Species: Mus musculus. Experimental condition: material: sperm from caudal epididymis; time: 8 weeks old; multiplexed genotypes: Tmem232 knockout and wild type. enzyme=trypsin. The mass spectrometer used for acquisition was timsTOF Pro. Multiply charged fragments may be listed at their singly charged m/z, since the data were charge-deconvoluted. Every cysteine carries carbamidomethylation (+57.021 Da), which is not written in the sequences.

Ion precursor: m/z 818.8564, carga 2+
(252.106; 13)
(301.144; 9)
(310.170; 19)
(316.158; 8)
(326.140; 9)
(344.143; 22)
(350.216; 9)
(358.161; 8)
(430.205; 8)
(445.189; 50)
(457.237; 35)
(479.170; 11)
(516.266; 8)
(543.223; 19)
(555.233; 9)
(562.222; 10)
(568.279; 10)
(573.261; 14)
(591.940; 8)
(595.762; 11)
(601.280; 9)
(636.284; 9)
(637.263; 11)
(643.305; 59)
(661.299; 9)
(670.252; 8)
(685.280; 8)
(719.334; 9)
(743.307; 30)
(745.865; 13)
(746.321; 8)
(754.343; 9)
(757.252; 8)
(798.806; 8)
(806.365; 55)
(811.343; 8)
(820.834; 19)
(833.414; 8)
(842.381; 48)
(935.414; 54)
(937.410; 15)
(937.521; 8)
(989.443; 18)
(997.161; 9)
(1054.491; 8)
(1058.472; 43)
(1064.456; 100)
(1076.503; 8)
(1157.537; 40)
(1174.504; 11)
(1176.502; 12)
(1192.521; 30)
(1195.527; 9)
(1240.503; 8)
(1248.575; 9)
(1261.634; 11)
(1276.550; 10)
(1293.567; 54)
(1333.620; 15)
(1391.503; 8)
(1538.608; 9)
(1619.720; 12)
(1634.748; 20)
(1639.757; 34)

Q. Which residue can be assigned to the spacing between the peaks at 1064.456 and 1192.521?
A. gap=128.065; residue=glutamine (Q); residue mass=128.059

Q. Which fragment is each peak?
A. y3 at 457.237, y5 at 643.305, y6 at 806.365, y7 at 935.414, y8 at 1064.456, y9 at 1192.521, y10 at 1293.567, b3 at 344.143, b4 at 445.189, b5 at 573.261, y4-H2O at 568.279, y9-H2O at 1174.504, y10-NH3 at 1276.550, b3-H2O at 326.140, b5-H2O at 555.233, b6-NH3 at 685.280

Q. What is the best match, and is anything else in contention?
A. DDITQEEYGEFYK
Match probability: 99%

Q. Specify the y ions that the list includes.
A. y3, y5, y6, y7, y8, y9 and y10.

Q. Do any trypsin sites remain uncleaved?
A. None.

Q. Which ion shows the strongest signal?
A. The peak at m/z 1064.456 is the ion y8, which here means the last 8 residues (EEYGEFYK), charge 1+.